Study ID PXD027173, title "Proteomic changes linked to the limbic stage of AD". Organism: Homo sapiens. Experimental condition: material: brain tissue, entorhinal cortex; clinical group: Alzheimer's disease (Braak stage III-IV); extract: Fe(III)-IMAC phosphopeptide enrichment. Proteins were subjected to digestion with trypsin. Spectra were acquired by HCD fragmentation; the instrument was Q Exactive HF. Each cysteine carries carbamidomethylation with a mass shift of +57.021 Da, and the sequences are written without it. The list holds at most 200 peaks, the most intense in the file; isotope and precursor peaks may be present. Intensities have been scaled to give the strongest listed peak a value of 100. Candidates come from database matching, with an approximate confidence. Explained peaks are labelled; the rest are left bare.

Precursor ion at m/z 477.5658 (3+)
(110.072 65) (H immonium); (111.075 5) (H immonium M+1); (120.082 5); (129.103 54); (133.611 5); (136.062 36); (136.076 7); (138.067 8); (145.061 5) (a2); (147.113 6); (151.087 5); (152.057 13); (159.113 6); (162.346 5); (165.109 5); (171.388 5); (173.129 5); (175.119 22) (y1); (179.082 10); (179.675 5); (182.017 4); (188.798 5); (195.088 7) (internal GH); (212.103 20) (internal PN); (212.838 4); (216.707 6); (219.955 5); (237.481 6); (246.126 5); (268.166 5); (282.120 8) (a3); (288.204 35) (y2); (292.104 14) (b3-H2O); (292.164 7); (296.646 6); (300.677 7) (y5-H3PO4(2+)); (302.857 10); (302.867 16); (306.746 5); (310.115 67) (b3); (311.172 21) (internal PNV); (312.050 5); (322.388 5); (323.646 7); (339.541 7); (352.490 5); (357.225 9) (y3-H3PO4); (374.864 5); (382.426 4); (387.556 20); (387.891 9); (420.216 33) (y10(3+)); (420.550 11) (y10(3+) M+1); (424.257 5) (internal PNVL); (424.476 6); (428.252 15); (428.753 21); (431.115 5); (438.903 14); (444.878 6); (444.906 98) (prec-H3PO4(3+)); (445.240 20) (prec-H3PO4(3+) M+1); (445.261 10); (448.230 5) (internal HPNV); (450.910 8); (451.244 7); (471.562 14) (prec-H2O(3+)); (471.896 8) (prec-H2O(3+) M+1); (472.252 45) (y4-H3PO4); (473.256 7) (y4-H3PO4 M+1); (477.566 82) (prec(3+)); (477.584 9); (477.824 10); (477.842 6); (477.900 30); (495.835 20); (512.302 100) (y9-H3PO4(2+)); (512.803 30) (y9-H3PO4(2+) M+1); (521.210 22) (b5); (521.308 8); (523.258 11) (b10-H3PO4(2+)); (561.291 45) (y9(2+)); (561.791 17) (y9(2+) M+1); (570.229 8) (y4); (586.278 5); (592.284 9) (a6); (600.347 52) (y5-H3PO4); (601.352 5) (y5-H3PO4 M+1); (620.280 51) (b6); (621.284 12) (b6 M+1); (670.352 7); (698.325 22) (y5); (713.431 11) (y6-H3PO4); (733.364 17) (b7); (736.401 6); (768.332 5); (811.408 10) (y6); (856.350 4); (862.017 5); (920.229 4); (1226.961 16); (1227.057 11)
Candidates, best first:
* DGHPNVLKDS(ph)LR [0.99]
Monoisotopic mass: 1429.6715 Da | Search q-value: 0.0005 | Precursor neutral mass: 1429.676 Da | Order not fixed by the main ion series: D1-G2, P4-N5, D9-S10